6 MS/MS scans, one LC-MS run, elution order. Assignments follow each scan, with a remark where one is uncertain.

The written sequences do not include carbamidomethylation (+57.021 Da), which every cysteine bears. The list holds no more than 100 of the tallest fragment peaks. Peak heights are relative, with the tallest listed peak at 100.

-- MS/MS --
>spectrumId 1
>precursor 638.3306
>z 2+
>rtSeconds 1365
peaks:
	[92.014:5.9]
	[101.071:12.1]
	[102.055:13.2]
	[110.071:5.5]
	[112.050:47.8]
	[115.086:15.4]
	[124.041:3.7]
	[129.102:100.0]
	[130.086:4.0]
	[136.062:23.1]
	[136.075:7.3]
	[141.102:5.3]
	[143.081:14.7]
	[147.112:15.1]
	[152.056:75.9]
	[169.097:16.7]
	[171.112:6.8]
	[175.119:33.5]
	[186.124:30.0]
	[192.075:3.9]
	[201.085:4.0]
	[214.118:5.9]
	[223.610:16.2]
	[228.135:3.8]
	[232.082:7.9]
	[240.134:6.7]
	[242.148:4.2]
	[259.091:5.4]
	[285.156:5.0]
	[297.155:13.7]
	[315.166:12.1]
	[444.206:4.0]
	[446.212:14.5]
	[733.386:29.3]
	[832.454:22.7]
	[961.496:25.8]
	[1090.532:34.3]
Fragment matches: none
Best hit: not identified
Observed mass: 1274.647 Da

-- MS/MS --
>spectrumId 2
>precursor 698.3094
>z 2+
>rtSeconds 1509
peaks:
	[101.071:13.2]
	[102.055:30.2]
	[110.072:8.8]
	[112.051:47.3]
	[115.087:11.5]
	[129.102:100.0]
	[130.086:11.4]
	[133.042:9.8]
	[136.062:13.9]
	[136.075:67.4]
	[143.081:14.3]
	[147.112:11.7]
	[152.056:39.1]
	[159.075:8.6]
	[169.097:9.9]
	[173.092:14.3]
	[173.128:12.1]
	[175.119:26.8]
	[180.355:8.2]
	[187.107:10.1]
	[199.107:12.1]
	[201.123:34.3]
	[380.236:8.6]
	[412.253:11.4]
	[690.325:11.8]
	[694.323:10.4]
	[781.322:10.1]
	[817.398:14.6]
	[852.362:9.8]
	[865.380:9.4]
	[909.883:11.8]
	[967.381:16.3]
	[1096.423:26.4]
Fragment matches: 175.119 -> y1 +R, 781.322 -> y8, 852.362 -> y9 +A, 967.381 -> y10 +D, 1096.423 -> y11 +E, 187.107 -> b2 +VS, 169.097 -> b2-H2O, 102.055 -> immonium E, 133.042 -> immonium C(cam)
Best hit: VSIEDASCSSGGAR 90%
Observed mass: 1394.604 Da

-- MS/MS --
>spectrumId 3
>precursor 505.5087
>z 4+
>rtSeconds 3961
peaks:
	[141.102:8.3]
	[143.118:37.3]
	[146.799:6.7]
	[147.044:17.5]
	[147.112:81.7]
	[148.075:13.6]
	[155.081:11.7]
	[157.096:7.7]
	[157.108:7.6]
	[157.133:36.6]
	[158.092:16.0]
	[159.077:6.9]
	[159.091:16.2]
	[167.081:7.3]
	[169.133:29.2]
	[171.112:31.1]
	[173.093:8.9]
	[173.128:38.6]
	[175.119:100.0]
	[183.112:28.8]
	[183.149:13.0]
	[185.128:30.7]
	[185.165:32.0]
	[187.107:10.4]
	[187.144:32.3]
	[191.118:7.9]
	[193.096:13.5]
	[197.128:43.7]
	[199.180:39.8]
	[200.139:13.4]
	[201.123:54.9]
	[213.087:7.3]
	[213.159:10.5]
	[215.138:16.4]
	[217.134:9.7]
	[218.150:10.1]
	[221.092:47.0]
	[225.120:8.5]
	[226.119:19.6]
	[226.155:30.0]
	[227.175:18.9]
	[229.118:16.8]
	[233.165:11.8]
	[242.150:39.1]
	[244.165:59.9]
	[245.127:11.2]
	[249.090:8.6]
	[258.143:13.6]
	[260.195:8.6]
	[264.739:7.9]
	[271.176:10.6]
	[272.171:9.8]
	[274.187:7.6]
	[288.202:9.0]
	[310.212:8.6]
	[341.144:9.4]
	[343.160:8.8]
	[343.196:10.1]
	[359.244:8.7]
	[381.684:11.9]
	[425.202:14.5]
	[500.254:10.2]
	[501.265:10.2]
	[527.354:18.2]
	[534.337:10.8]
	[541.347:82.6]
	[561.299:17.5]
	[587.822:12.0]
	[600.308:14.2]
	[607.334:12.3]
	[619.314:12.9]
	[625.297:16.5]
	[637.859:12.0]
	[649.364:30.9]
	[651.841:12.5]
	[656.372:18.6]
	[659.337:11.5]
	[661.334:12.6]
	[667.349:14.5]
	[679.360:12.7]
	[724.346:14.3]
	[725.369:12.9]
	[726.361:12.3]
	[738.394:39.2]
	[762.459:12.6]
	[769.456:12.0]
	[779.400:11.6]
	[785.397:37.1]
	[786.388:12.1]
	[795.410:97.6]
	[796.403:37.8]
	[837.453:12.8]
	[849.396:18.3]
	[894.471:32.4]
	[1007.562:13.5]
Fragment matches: 147.112 -> y1 +K, 244.165 -> y2 +P, 625.297 -> y5 +AM[Oxidation]Y, 381.684 -> y6²⁺ +H, 849.396 -> y7 +S, 425.202 -> y7²⁺, 779.400 -> y13²⁺, 600.308 -> y16³⁺ +AGI, 619.314 -> y17³⁺ +G, 221.092 -> b2 +YG, 226.155 -> y2-H2O, 561.299 -> y5-CH4SO, 785.397 -> y7-CH4SO, 193.096 -> a2
Best hit: YGAGIRPQDVLSHAM[Oxidation]YPK 80%; or something unlisted 20%
Observed mass: 2018.006 Da

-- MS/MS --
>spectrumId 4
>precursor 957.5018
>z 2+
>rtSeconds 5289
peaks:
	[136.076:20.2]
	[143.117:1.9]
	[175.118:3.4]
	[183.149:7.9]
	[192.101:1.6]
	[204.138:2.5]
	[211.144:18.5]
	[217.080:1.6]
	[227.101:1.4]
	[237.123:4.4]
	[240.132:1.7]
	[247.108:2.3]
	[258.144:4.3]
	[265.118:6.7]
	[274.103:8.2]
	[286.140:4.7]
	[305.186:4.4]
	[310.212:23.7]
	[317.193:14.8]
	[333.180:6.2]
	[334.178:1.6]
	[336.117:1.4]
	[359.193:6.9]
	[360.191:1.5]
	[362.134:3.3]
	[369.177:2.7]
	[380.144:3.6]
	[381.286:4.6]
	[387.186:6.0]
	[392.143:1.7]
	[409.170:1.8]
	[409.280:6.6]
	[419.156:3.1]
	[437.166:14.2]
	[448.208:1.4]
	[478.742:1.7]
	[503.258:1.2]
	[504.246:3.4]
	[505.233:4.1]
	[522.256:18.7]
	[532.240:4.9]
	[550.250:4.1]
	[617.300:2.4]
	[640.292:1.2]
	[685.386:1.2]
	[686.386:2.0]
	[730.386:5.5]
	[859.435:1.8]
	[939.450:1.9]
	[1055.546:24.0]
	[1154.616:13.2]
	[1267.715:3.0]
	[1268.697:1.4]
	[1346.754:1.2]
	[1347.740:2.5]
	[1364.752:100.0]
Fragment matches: none
Best hit: no peptide assigned
Observed mass: 1912.989 Da

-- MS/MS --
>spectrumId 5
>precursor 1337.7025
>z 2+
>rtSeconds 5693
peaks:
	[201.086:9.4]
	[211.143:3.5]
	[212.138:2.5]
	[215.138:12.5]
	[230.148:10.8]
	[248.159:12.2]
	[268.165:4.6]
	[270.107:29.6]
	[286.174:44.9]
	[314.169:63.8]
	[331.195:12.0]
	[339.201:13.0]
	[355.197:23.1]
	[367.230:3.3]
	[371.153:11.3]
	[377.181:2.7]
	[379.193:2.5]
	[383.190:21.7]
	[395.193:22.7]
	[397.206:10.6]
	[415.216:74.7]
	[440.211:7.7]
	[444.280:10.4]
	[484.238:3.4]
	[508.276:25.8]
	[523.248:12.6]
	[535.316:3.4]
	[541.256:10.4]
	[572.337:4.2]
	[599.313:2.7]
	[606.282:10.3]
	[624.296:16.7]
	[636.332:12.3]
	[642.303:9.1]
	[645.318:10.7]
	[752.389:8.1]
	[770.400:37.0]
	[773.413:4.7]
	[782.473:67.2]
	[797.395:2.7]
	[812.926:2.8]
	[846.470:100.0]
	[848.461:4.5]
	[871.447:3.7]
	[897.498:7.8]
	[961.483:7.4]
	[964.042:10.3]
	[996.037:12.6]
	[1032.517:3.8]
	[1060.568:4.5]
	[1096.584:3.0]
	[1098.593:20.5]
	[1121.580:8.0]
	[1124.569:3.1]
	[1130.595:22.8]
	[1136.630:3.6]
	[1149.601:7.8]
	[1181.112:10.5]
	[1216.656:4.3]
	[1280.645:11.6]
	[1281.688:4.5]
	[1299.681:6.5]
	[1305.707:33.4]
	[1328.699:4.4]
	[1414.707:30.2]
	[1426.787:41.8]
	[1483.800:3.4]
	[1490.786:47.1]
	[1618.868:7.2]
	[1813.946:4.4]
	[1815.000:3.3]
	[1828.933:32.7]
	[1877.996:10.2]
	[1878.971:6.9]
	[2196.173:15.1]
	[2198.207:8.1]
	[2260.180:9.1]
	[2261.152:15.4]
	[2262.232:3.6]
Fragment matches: none
Best hit: unassigned
Observed mass: 2673.390 Da

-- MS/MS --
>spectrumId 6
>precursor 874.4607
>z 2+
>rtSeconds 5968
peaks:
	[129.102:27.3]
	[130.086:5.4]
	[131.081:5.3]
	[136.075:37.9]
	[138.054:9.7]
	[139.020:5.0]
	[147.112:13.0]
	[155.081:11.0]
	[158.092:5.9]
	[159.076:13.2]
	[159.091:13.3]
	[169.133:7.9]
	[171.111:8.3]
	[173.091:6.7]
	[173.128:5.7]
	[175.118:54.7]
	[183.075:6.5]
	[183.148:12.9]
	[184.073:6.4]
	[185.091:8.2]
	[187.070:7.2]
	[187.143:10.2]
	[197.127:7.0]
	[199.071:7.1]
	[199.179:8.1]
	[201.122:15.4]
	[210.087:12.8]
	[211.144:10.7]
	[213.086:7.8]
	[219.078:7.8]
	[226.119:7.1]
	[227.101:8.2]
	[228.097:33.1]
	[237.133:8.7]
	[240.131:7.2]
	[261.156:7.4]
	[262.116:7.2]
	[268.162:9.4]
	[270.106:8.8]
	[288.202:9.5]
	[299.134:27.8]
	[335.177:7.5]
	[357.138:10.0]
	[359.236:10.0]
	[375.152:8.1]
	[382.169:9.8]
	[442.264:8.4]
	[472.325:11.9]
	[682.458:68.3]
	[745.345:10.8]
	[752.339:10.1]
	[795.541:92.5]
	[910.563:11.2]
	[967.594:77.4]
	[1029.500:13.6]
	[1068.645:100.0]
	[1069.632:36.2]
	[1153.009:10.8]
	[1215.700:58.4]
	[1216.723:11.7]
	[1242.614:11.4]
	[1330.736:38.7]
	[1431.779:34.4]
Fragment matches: none
Best hit: not identified
Observed mass: 1746.907 Da

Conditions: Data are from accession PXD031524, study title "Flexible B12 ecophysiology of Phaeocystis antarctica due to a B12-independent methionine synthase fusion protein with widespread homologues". The sample was prepared from Phaeocystis antarctica. Peptides were generated by digestion with trypsin. Analysis was carried out on Q Exactive.